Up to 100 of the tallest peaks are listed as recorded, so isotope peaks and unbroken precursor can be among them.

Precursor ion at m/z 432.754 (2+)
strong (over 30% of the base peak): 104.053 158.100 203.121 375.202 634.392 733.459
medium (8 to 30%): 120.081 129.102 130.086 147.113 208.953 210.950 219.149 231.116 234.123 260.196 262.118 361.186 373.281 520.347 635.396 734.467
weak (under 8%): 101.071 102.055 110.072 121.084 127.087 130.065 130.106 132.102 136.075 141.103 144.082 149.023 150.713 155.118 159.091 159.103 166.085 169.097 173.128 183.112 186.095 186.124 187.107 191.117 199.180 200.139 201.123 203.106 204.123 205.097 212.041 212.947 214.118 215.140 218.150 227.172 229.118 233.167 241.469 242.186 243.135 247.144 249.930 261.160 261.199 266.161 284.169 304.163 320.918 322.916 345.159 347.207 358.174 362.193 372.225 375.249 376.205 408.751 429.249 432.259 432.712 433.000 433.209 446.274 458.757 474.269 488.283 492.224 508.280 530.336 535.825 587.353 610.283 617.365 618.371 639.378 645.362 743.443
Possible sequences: {"MVNFLLK": "99%"}
Mods: none | Theoretical neutral mass: 863.4939 Da | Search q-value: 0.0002 | Protein: Ankyrin-2 (ANK2, Q01484) | Neutral mass: 863.493 Da
Peaks accounted for: 147.11: y1; 260.20: y2; 373.28: y3; 520.35: y4; 634.39: y5; 733.46: y6; 231.12: b2; 345.16: b3; 492.22: b4; 129.10: y1-H2O; 130.09: y1-NH3; 242.19: y2-H2O; 617.37: y5-NH3; 203.12: a2; 186.12: int. VN-CO; 214.12: int. VN; 233.17: int. FL-CO; 234.12: int. NF-CO; 261.16: int. FL; 262.12: int. NF; 361.19: int. VNF; 375.20: int. NFL; 474.27: int. VNFL; 488.28: int. NFLL; 104.05: immonium M; 120.08: immonium F; 121.08: immonium F isotope; 130.11: y1-H2O isotope; 204.12: a2 isotope; 261.20: y2 isotope; 376.21: int. NFL isotope; 618.37: y5-NH3 isotope; 635.40: y5 isotope; 734.47: y6 isotope

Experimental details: The origin of the sample is Homo sapiens. The sample: material: brain; extract: sarkosyl-insoluble fraction; method: label-free LC-MS/MS, Q Exactive Plus. Proteins were cut into peptides with trypsin. The method of fragmentation was HCD.